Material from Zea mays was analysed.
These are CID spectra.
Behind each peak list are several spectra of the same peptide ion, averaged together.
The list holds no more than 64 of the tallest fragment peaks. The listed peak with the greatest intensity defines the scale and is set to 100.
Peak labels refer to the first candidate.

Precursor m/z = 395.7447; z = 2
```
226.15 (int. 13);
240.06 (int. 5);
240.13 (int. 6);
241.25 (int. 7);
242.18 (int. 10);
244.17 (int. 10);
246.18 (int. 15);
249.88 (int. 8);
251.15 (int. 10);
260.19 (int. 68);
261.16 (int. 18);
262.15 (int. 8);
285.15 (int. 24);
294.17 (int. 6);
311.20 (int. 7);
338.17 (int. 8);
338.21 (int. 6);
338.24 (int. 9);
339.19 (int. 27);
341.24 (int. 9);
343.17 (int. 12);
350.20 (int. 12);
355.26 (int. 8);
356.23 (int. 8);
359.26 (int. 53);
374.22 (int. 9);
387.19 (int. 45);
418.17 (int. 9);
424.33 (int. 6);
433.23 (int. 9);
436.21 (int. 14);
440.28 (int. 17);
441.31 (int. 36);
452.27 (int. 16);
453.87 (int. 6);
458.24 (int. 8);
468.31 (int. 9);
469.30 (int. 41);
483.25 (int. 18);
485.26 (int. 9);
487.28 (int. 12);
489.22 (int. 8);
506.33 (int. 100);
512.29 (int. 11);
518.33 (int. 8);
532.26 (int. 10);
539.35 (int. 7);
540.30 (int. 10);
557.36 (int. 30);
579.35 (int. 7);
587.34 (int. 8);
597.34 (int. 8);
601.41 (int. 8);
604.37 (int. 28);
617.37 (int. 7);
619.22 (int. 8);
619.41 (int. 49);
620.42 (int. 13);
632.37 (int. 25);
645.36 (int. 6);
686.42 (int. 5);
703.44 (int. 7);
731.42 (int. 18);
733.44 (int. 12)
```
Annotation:
260.19	y2
359.26	y3
506.33	y4
619.41	y5
733.44	y6
285.15	b3
242.18	y2-18
341.24	y3-18
Proposed sequence: GNLFVLK (0.99)
Mods: none
Chemical formula: C38H63N9O9
Calculated mass: 789.4749 Da
Cleavages seen: 5 of 6
Order not shown by the fragments: L6-K7